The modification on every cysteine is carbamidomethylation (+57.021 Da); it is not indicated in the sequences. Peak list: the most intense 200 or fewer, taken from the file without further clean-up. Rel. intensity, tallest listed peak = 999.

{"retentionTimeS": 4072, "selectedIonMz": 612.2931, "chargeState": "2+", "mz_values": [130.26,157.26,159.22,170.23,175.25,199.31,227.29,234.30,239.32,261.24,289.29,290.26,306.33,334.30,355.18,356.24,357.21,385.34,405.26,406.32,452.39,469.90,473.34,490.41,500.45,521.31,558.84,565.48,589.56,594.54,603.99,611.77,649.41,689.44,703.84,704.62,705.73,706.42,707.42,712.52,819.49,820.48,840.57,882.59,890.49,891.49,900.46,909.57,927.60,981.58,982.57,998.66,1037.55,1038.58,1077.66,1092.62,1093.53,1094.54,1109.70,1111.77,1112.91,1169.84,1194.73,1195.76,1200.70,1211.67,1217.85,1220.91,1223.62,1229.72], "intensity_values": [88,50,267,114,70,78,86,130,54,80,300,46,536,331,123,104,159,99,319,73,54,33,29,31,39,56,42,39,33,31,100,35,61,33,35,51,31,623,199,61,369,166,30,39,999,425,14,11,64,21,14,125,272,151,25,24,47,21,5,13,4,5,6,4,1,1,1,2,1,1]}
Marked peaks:
m/z 175.25: y1
m/z 521.31: y3
m/z 649.41: y4
m/z 706.42: y5
m/z 819.49: y6
m/z 890.49: y7
m/z 1037.55: y8
m/z 334.30: b2
m/z 405.26: b3
m/z 157.26: y1-18
m/z 689.44: y5-17
m/z 500.45: b4-18
m/z 306.33: a2
m/z 490.41: a4
m/z 406.32: b3 isotope
m/z 707.42: y5 isotope
m/z 820.48: y6 isotope
m/z 891.49: y7 isotope
m/z 1038.58: y8 isotope
Candidates, best first:
#1 WFAIGQCWR: 99%
Mods: only the fixed ones; Molecular formula: C58H78N16O12S; Calculated mass: 1222.5706 Da; Precursor error: +0.9 ppm; Explained intensity: 63%; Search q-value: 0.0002

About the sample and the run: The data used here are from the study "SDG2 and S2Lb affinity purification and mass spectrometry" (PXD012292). The material is from Arabidopsis thaliana. Digestion protease: trypsin. The mass spectrometer was Orbitrap Fusion. Fragments were measured at unit resolution, so match them within 0.5 m/z.